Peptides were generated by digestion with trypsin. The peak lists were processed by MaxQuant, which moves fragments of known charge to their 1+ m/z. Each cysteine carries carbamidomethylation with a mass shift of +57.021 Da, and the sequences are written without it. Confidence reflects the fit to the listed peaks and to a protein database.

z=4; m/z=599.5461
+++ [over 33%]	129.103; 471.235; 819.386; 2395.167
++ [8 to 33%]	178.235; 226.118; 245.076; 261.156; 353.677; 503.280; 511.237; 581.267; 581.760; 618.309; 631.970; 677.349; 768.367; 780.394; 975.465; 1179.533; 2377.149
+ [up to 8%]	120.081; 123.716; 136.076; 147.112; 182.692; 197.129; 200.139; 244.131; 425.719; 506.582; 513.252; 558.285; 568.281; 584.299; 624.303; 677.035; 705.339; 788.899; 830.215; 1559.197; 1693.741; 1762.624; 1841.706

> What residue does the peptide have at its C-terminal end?
Lysine [K].

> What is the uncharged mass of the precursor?
Multiplying (m/z − 1.00728) by 4 gives a neutral mass of 2394.155 Da.

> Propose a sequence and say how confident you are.
REGAGPHNW(ox)GTLKDEIDELNK, probable

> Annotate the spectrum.
2395.167 precursor
471.235 b5
129.103 y1-H2O
819.386 b8
975.465 y8
1179.533 b11
511.237 b9++
581.267 b11-H2O++
677.349 a7
618.309 y5
581.760 b11-NH3++
226.118 internal-AGP
780.394 y13-NH3++
245.076 internal-DE
768.367 b14++
503.280 y4
261.156 y2
705.339 b7
568.281 b6
788.899 y13++
244.131 y2-NH3
147.112 y1

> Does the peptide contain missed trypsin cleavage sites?
2, on the C-terminal side of R1 and K13.